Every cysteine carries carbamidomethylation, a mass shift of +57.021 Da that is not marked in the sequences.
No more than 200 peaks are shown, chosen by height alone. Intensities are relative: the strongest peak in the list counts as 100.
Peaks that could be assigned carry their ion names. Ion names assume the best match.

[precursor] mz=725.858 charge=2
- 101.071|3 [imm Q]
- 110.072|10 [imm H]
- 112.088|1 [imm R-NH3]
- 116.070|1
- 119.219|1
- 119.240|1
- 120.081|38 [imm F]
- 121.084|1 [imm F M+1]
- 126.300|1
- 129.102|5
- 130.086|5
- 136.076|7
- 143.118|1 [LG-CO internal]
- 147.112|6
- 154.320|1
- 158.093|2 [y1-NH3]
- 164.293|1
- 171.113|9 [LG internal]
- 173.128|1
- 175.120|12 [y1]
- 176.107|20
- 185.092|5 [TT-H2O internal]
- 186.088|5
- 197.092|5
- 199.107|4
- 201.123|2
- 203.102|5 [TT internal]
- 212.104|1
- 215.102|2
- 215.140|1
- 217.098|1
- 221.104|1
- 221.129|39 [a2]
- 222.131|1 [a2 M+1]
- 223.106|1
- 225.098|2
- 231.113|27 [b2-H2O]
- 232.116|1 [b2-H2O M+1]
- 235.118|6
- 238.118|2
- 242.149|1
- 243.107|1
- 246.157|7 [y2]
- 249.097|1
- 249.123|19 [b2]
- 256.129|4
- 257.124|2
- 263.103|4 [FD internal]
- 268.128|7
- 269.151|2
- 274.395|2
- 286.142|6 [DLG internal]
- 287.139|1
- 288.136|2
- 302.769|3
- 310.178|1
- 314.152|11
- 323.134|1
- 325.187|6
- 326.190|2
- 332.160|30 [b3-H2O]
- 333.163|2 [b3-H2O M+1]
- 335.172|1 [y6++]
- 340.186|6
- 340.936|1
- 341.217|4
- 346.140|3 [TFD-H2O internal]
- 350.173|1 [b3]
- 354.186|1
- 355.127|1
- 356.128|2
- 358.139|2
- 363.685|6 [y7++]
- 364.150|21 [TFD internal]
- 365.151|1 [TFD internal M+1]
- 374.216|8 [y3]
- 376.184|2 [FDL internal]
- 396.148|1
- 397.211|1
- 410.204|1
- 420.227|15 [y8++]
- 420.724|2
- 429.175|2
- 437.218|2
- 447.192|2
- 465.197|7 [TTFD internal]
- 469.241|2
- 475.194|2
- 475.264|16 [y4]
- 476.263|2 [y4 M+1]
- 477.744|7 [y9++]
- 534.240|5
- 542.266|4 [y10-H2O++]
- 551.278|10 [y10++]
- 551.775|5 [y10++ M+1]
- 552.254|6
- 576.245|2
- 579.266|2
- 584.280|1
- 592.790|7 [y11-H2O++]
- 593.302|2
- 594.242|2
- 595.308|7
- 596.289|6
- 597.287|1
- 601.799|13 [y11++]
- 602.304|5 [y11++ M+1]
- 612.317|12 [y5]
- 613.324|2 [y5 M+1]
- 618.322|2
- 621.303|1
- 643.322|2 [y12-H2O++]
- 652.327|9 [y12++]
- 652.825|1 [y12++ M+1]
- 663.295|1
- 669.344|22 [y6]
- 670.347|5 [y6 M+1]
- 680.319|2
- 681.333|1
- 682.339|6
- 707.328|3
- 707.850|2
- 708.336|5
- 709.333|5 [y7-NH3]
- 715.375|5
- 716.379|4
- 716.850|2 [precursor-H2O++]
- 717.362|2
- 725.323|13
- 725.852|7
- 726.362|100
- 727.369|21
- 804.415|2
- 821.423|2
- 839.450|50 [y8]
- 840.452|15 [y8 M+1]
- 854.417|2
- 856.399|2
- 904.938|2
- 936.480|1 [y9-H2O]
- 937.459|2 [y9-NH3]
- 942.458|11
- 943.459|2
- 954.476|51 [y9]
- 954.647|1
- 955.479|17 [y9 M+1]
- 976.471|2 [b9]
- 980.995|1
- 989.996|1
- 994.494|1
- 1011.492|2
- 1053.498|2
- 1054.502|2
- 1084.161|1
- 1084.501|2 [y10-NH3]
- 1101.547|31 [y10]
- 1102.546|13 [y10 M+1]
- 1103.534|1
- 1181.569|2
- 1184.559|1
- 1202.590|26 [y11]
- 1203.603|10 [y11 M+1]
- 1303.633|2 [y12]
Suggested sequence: FTTFDLGGHTQAR
Confidence: very strong
Mods: none
Calculated mass: 1449.7001 Da
From protein: small monomeric GTPase (Sar1, Q9VD29)
Taxon: Drosophila melanogaster
Observed mass: 1449.701 Da
Residues whose order the peaks leave open: none

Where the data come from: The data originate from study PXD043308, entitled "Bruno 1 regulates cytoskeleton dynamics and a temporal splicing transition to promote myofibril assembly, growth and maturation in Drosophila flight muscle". This sample is of Drosophila melanogaster origin. Experimental condition: material: flight muscle. Proteolytic enzyme: trypsin. Mass spectrometer Q Exactive HF, fragmentation HCD.